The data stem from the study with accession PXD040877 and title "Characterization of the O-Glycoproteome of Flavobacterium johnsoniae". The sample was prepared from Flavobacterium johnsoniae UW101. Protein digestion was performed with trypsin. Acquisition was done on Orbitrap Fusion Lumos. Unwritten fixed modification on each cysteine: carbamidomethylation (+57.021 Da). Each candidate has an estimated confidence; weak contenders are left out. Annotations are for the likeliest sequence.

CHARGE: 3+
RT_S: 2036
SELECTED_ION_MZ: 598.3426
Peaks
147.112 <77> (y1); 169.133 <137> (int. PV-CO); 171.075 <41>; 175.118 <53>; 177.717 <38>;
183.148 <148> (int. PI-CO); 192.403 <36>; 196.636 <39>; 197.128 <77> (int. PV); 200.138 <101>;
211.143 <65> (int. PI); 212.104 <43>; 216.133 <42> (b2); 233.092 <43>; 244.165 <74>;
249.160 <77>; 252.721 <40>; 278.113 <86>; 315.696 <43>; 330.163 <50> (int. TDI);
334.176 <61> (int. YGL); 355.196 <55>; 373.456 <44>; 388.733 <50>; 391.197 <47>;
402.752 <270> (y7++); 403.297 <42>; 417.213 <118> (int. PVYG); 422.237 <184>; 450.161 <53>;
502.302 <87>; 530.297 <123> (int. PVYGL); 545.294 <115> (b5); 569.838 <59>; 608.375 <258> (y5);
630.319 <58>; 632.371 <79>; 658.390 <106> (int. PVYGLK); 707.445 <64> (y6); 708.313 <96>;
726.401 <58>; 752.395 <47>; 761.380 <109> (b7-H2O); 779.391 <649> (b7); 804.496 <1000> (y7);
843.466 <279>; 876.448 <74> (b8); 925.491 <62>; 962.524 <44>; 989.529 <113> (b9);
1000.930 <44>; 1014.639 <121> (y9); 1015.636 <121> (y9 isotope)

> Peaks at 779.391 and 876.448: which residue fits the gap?
The two peaks differ by 97.057; this matches proline (P), residue mass 97.053.

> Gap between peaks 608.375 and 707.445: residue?
For a gap of 99.070, the match is valine (V), with residue mass 99.068.

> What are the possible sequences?
1. SKTDIYAPIPVYGLKK: 0.99

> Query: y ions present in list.
y1, y5, y6, y7 and y9.

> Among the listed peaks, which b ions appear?
b2, b5, b7, b8 and b9.

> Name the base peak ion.
m/z 804.496, ion y7, the last 7 residues (PVYGLKK), charge 1+.